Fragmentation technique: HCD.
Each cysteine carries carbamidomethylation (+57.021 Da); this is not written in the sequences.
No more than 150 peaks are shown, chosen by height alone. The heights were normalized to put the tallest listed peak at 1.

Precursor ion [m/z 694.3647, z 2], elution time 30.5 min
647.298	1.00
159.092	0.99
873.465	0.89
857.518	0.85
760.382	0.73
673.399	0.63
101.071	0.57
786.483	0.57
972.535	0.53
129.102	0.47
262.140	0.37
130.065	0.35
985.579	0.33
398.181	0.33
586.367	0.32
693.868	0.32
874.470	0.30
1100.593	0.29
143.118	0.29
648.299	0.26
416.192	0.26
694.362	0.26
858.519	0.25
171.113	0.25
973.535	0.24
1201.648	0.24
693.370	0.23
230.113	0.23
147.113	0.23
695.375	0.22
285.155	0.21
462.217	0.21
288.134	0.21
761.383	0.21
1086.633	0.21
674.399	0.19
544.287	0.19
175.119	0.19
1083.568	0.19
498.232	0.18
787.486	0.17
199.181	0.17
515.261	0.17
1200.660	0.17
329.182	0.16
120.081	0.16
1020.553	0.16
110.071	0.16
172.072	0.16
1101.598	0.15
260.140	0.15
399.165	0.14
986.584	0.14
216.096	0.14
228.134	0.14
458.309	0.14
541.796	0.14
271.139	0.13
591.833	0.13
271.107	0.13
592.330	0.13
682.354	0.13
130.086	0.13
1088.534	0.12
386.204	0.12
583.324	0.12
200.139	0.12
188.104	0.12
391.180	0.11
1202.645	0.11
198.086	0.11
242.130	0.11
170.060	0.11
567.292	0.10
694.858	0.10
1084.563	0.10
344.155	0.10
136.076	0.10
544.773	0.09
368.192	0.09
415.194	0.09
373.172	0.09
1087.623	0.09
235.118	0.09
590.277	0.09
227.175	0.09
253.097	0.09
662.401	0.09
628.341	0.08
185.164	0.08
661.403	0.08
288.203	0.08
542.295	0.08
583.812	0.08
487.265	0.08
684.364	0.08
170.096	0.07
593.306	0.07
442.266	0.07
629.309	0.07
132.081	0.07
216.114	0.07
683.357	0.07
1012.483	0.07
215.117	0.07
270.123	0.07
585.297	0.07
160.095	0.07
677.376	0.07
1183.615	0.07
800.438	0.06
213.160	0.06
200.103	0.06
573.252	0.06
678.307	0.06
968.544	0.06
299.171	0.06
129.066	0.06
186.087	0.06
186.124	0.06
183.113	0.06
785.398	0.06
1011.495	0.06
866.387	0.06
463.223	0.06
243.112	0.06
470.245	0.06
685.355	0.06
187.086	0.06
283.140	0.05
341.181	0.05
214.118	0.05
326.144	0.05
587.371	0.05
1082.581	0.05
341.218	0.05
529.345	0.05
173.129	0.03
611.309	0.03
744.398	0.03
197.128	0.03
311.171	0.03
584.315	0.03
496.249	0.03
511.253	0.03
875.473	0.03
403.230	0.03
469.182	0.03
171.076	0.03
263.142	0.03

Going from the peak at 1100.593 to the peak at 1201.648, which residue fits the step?
The gap equals 101.055 and corresponds to threonine (T), which has a residue mass of 101.048.

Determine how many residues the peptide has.
12 residues in total.

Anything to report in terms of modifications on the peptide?
Negative.

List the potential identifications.
WTQVLLGQAEDK - 0.99

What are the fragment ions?
101.07 [imm Q], 129.10 [y1-H2O], 130.09 [y1-NH3], 143.12 [internal-LG-CO], 147.11 [y1], 159.09 [imm W], 160.10 [imm W isotope], 171.11 [internal-LG], 185.16 [internal-VL-CO], 186.09 [internal-GQ], 199.18 [internal-LL-CO], 200.10 [internal-QA], 200.14 [internal-QV-CO], 213.16 [internal-VL], 227.18 [internal-LL], 228.13 [internal-QV], 230.11 [internal-TQ], 260.14 [a2], 262.14 [y2], 263.14 [y2 isotope], 270.12 [b2-H2O], 288.13 [b2], 299.17 [internal-LGQ], 311.17 [internal-TQV-H2O], 329.18 [internal-TQV], 341.22 [internal-QVL], 373.17 [y3-H2O], 391.18 [y3], 398.18 [b3-H2O], 399.17 [b3-NH3], 416.19 [b3], 442.27 [internal-TQVL], 462.22 [y4], 463.22 [y4 isotope], 487.27 [a4], 498.23 [b4-NH3], 515.26 [b4], 541.80 [y10-H2O^2], 542.30 [y10-H2O^2 isotope], 573.25 [y5-NH3], 590.28 [y5], 628.34 [b5], 647.30 [y6], 648.30 [y6 isotope], 685.36 [prec-H2O^2], 694.36 [prec^2], 694.86 [prec^2 isotope], 760.38 [y7], 761.38 [y7 isotope], 873.47 [y8], 874.47 [y8 isotope], 875.47 [y8 2nd isotope], 972.54 [y9], 973.54 [y9 isotope], 1082.58 [y10-H2O], 1083.57 [y10-NH3], 1084.56 [y10-NH3 isotope], 1100.59 [y10], 1101.60 [y10 isotope], 1201.65 [y11], 1202.65 [y11 isotope]